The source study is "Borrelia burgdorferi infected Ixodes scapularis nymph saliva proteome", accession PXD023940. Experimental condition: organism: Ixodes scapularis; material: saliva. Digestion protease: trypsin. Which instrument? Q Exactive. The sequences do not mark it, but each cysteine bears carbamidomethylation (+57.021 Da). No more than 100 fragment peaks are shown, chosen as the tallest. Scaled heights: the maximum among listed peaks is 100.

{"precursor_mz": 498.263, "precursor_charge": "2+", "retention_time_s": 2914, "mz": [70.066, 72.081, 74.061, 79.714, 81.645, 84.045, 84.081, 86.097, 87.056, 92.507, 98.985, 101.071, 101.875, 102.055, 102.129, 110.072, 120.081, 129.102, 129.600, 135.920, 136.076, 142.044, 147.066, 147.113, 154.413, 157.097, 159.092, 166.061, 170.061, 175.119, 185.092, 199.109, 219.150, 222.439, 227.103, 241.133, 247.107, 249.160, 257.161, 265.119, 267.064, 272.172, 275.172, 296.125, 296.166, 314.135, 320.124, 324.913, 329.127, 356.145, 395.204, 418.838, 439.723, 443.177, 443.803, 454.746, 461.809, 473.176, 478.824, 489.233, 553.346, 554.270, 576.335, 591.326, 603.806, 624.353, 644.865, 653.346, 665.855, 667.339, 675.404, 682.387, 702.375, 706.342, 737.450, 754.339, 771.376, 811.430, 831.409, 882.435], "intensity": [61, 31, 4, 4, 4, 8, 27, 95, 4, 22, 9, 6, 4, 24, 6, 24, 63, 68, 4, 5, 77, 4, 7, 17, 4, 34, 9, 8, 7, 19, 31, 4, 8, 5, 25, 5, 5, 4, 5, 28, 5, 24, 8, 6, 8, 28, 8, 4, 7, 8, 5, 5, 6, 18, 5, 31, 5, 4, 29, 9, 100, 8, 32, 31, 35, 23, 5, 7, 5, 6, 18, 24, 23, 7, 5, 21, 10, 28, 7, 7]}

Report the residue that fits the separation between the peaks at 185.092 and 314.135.
Gap of 129.043 observed, consistent with residue mass 129.043 for glutamate (E).

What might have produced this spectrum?
SPEEPAIPR, 0.99

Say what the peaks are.
175.119  y1
272.172  y2
553.346  y5
682.387  y6
811.430  y7
454.746  y8^2+
185.092  b2
314.135  b3
443.177  b4
296.125  b3-H2O
706.342  b7-H2O
157.097  a2
356.145  int(PEE)
70.066  Imm-P
84.045  Imm-E-H2O
86.097  Imm-L/I
102.055  Imm-E

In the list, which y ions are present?
y1, y2, y5, y6, y7 and y8.

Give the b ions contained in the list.
b2, b3 and b4.